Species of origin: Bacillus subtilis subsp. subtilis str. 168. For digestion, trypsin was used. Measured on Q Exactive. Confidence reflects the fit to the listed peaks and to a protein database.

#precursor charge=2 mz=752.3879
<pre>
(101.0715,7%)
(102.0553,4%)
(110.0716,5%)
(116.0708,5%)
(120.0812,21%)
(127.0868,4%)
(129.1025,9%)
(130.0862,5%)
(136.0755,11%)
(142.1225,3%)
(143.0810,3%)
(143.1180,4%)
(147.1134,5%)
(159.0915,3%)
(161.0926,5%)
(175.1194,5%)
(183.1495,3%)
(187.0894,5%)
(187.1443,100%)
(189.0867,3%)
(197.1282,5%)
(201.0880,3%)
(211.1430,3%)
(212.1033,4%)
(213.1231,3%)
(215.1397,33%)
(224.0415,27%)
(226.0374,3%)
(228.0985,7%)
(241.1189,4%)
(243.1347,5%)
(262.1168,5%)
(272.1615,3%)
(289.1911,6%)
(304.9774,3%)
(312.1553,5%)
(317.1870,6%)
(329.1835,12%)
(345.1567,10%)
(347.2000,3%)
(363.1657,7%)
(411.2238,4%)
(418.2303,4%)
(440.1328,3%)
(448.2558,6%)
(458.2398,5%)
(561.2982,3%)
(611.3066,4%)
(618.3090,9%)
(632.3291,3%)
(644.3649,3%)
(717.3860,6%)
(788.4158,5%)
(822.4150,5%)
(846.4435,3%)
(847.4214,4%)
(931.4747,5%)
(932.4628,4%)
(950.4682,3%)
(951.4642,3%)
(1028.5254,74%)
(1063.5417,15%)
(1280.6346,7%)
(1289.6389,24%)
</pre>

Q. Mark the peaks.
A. [(147.1134, "y1 +K"), (418.2303, "y4 +AAE"), (618.3090, "y6 +AE"), (717.3860, "y7 +V"), (788.4158, "y8 +A"), (931.4747, "y9 +E[+14.0157]"), (1028.5254, "y10 +P"), (1289.6389, "y13 +GGF"), (215.1397, "b2 +TI"), (272.1615, "b3 +G"), (329.1835, "b4 +G"), (129.1025, "y1-H2O"), (130.0862, "y1-NH3"), (197.1282, "b2-H2O"), (458.2398, "b5-H2O"), (187.1443, "a2"), (143.0810, "int(AA)"), (201.0880, "int(AE)"), (213.1231, "int(PE[+14.0157]-CO)"), (241.1189, "int(PE[+14.0157])"), (262.1168, "int(GGF)"), (312.1553, "int(PE[+14.0157]A)"), (411.2238, "int(PE[+14.0157]AV)"), (611.3066, "int(PE[+14.0157]AVAE)"), (102.0553, "immonium E"), (120.0812, "immonium F")]

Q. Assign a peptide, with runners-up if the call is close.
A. {"TIGGFPE[+14.0157]AVAEAAEK": "90%"}

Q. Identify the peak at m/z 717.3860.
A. m/z 717.3860 is identified as y7, representing the last 7 residues (VAEAAEK), charge 1+.

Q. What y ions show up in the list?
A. y1, y4, y6, y7, y8, y9, y10 and y13.

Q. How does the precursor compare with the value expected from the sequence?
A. The mass error is -0.3 ppm, as the calculated m/z is 752.3881.

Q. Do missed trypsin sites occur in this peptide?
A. Zero missed sites.